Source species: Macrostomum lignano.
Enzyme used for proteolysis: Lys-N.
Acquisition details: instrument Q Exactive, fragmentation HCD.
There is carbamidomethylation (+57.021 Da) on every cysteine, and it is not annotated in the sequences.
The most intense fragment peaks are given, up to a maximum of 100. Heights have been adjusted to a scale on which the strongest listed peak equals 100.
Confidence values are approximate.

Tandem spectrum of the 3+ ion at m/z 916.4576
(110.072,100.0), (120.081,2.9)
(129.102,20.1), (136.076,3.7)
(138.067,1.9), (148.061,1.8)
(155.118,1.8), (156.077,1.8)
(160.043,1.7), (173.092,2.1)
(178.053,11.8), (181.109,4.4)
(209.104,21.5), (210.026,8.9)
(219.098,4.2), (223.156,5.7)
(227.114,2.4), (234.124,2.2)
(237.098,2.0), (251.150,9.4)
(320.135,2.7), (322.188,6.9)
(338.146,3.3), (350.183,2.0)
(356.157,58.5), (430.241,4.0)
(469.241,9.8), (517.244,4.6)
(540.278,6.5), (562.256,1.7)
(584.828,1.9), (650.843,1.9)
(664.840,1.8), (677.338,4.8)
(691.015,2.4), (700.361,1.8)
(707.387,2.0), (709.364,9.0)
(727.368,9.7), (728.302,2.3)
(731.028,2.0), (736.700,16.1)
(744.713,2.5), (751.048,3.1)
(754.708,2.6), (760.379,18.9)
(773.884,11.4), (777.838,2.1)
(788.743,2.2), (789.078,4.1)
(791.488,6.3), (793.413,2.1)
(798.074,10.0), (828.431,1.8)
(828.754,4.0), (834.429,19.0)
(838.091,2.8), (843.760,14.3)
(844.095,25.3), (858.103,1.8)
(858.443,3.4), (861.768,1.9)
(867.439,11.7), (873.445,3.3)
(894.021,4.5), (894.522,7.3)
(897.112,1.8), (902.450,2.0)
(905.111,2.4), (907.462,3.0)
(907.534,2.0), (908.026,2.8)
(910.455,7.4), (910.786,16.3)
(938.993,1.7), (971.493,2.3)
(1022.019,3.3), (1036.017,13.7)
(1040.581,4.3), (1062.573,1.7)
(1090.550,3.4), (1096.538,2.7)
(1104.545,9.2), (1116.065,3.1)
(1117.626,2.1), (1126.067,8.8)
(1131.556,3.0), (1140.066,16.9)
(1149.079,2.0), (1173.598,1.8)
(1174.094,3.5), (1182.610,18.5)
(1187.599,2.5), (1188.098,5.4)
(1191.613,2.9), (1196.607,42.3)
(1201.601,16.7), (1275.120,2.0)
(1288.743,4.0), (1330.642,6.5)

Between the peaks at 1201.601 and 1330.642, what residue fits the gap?
The peaks are 129.041 apart, matching glutamate (E) with residue mass 129.043.

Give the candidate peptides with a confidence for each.
KAAMDTQRLADEVRVEQEHALHAE
Confidence in the match: high, 99%
Alternatives: none close

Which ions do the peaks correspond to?
H immonium = 110.072; y1 = 148.061; int HA-CO = 181.109; int HA = 209.104; y2 = 219.098; int LH-CO = 223.156; int LH = 251.150; int HAL = 322.188; y3-H2O = 338.146; y3 = 356.157; y4 = 469.241; b5 = 517.244; y5 = 540.278; y6 = 677.338; y12-H2O 2+ = 700.361; y12 2+ = 709.364; y13 2+ = 773.884; b14 2+ = 793.413; b15-NH3 2+ = 834.429; b8 = 902.450; b16 2+ = 907.462; precursor-H2O 3+ = 910.455; precursor-NH3 3+ = 910.786; b17 2+ = 971.493; b18 2+ = 1036.017; b19 2+ = 1104.545; y19 2+ = 1116.065; b20-NH3 2+ = 1131.556; b20 2+ = 1140.066; b21-H2O 2+ = 1187.599; b21-NH3 2+ = 1188.098; b21 2+ = 1196.607; b11 = 1201.601; b12 = 1330.642

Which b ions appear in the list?
b5, b8, b11, b12, b14, b16, b17, b18, b19, b20 and b21.

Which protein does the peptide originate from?
Myosin heavy chain (BOX15_Mlig030327g1, A0A267EE99), residues 1754 to 1777 (not unique: other genes encoding it, 2).